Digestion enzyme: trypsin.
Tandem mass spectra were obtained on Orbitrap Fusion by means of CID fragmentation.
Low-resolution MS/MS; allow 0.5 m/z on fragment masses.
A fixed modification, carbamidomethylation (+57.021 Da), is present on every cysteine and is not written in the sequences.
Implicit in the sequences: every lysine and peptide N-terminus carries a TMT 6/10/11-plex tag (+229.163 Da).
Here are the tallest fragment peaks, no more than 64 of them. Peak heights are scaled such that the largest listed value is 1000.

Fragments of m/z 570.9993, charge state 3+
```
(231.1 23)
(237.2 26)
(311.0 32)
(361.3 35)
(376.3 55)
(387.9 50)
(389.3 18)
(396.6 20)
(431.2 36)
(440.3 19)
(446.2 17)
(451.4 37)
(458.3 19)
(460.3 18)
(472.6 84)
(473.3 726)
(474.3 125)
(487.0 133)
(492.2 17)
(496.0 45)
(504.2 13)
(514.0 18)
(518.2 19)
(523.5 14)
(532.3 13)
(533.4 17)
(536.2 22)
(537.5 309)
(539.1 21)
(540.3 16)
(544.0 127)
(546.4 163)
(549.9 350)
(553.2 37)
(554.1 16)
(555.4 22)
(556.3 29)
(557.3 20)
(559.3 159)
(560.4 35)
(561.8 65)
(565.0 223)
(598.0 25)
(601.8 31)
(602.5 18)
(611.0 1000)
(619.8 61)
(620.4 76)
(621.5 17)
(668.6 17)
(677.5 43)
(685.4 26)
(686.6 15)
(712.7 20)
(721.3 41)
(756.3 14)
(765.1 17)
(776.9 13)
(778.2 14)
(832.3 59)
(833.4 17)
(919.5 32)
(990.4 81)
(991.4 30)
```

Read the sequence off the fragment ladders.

Precursor m/z 570.9993, charge 3+, neutral mass 1709.976 Da.

Beginning at water plus a proton (19.018), read the y ions from the C-terminus:
y1 376.3: +357.3 = K(+229.16)
y2 473.3: +97.0 = P
y3 620.4: +147.1 = possibly F, or M(+15.99)
y4 721.3: +100.9 = T
MH+ minus the last y ion: 989.7 = a stretch of undetermined residues

b ions read from the N-terminal end; the starting point is a proton (1.007):
b 685.4: +684.4 = a stretch of undetermined residues
b 832.3: +146.9 = F
b 919.5: +87.2 = S
b 990.4: +70.9 = A

Reading, N- to C-terminus: [684.4]FSAT[147.1]PK (unresolved stretches are given as masses).

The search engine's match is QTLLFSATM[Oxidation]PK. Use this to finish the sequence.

684.4: [TMT6plex]-QTLL, 684.437 by calculation
147.1: M[Oxidation], 147.035 by calculation
Whole peptide: calculated 1709.979 Da, measured 1709.976.

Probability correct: 99%
Peaks accounted for:
376.3	y1
473.3	y2
237.2	y2^2+
620.4	y3
721.3	y4
361.3	y4^2+
396.6	y5^2+
677.5	y10^2+
685.4	b4
832.3	b5
919.5	b6
990.4	b7
496.0	b7^2+
546.4	b8^2+
619.8	b9^2+
487.0	b7-18^2+
537.5	b8-18^2+
611.0	b9-18^2+
565.0	parent-18^3+
474.3	y2 isotope
621.5	y3 isotope
686.6	b4 isotope
833.4	b5 isotope
991.4	b7 isotope